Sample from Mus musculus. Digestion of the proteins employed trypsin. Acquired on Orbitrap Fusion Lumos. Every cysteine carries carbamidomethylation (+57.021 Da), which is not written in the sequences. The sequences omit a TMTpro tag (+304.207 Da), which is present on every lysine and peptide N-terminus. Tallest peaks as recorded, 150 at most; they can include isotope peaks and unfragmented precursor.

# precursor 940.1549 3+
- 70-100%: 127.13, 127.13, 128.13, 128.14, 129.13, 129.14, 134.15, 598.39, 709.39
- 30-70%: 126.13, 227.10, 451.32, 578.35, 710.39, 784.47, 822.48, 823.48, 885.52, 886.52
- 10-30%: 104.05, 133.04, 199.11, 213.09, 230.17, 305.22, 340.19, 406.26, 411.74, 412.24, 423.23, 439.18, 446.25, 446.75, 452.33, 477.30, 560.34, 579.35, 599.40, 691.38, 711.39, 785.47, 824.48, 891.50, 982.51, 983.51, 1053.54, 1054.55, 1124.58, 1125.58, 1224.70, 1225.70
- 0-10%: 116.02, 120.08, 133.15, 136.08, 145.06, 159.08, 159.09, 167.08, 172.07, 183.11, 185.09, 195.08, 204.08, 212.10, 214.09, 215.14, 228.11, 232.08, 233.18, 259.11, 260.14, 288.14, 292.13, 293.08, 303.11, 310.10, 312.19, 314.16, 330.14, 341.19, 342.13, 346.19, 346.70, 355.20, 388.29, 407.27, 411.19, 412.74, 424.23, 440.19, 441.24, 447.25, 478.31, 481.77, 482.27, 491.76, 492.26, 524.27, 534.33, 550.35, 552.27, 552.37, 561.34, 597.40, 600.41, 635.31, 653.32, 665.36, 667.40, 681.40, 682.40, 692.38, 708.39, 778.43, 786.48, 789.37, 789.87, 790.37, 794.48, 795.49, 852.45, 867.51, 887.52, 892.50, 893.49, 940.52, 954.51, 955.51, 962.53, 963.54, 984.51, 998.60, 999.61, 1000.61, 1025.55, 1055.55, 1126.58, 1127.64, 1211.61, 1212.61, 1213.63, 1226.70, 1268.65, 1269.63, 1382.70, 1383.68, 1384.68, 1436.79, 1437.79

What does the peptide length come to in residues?
It contains 20 residues.

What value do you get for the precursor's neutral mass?
Neutral mass: 2817.443 Da; formula: (m/z − 1.00728) × 3.

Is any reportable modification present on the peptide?
No.

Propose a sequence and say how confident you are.
TATMLCAASGNPDPEITWFK, probability 99%

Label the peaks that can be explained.
Imm-M 104.05, Imm-F 120.08, reporter 126.13, reporter 127.13, reporter 127.13, reporter 128.13, reporter 128.14, reporter 129.13, reporter 129.14, Imm-C(cam) 133.04, reporter 133.15, reporter 134.15, internal SG 145.06, internal AS 159.08, Imm-W 159.09, internal GN 172.07, internal PD-CO 185.09, internal PE-CO 199.11, internal CA-CO 204.08, internal NP 212.10, internal PD 213.09, internal PD M+1 214.09, internal IT 215.14, internal PE 227.10, internal PE M+1 228.11, internal CA 232.08, internal SGN 259.11, internal TW-CO 260.14, internal TW 288.14, internal CAA 303.11, intact tag 305.22, internal ASGN 330.14, internal PEI 340.19, internal PEI M+1 341.19, internal DPE 342.13, b1 406.26, b1 M+1 407.27, internal PDPE 439.18, internal PDPE M+1 440.19, internal PEIT 441.24, y1 451.32, y1 M+1 452.33, b2 477.30, b2 M+1 478.31, a3 550.35, internal PDPEI 552.27, b3-H2O 560.34, b3-H2O M+1 561.34, b3 578.35, b3 M+1 579.35, y2 598.39, y2 M+1 599.40, internal PDPEIT 653.32, a4 681.40, a4 M+1 682.40, b4-H2O 691.38, b4-H2O M+1 692.38, b4 709.39, b4 M+1 710.39, b4 M+2 711.39, y3 784.47, y3 M+1 785.47, y3 M+2 786.48, a5 794.48, a5 M+1 795.49, b5 822.48, b5 M+1 823.48, b5 M+2 824.48, y4-H2O 867.51, y4 885.52, y4 M+1 886.52, y4 M+2 887.52, a6 954.51, a6 M+1 955.51, b6 982.51, b6 M+1 983.51, b6 M+2 984.51, y5 998.60, y5 M+1 999.61, y5 M+2 1000.61, a7 1025.55, b7 1053.54, b7 M+1 1054.55, b7 M+2 1055.55, b8 1124.58, b8 M+1 1125.58, b8 M+2 1126.58, b9 1211.61, b9 M+1 1212.61, y7 1224.70, y7 M+1 1225.70, y7 M+2 1226.70, y9 1436.79, y9 M+1 1437.79

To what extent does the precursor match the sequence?
The deviation from the calculated m/z of 940.1515 is +3.6 ppm.

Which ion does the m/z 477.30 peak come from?
You are looking at b2 at m/z 477.30, which corresponds to the first 2 residues (TA), charge 1+.

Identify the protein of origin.
Receptor-type tyrosine-protein phosphatase S (Ptprs, B0V2N1), residues 151 to 170; it is shared, with other genes numbering 1.

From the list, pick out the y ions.
y1, y2, y3, y4, y5, y7 and y9.